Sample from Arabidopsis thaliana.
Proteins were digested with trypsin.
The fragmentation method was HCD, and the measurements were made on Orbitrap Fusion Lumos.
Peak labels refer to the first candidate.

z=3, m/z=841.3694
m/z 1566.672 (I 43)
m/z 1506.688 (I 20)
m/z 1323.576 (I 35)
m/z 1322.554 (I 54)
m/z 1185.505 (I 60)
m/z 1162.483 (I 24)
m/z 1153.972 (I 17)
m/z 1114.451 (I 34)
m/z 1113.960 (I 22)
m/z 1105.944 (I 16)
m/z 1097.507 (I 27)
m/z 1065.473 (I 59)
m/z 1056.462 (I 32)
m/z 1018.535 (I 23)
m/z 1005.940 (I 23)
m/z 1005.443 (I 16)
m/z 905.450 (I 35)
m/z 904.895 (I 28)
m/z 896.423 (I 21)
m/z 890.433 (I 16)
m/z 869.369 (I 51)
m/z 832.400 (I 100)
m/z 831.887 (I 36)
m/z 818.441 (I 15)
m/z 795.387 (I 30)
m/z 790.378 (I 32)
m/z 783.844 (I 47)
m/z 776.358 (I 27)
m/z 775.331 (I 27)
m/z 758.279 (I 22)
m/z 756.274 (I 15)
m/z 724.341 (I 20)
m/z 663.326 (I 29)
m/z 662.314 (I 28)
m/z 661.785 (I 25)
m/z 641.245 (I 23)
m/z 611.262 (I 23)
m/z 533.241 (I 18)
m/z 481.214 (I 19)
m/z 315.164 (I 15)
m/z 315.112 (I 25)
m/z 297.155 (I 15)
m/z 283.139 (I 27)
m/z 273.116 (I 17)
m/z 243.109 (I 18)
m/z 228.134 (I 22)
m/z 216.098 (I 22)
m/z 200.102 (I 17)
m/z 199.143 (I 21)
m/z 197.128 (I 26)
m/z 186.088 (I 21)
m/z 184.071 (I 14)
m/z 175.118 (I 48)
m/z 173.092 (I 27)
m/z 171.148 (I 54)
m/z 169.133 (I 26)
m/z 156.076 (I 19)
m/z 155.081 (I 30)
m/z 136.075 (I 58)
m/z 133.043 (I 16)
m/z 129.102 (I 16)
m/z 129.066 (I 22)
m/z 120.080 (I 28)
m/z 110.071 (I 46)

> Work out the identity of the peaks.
[(175.118, "y1 +R"), (611.262, "y4 +C[Carbamidomethyl]FE"), (724.341, "y5 +I"), (795.387, "y6 +A"), (896.423, "y7 +T"), (1056.462, "y8 +C[Carbamidomethyl]"), (1185.505, "y9 +E"), (1322.554, "y10 +H"), (661.785, "y10 2+"), (1566.672, "y12 +PF"), (783.844, "y12 2+"), (869.369, "y14 2+ +GN"), (904.895, "y15 2+ +A"), (1005.443, "y17 2+ +SN"), (1113.960, "y19 2+ +GC[Carbamidomethyl]"), (1162.483, "y20 2+ +P"), (199.143, "b2 +VV"), (775.331, "y12-NH3 2+"), (1153.972, "y20-NH3 2+"), (171.148, "a2"), (129.066, "int. AG"), (155.081, "int. PG"), (169.133, "int. VP-CO"), (173.092, "int. TA"), (186.088, "int. NA"), (197.128, "int. VP"), (243.109, "int. NAG"), (315.112, "int. PGC[Carbamidomethyl]"), (110.071, "immonium H"), (120.080, "immonium F"), (133.043, "immonium C(cam)"), (1005.940, "y17 2+ M+1")]

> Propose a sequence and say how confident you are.
1) VVPGC[Carbamidomethyl]SNAGNPFHEC[Carbamidomethyl]TAIC[Carbamidomethyl]FER (almost certain)

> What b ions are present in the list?
b2.

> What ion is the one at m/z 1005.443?
m/z 1005.443 represents y17 2+, namely the last 17 residues (SNAGNPFHECTAICFER), charge 2+.

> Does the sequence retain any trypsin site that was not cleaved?
It has none.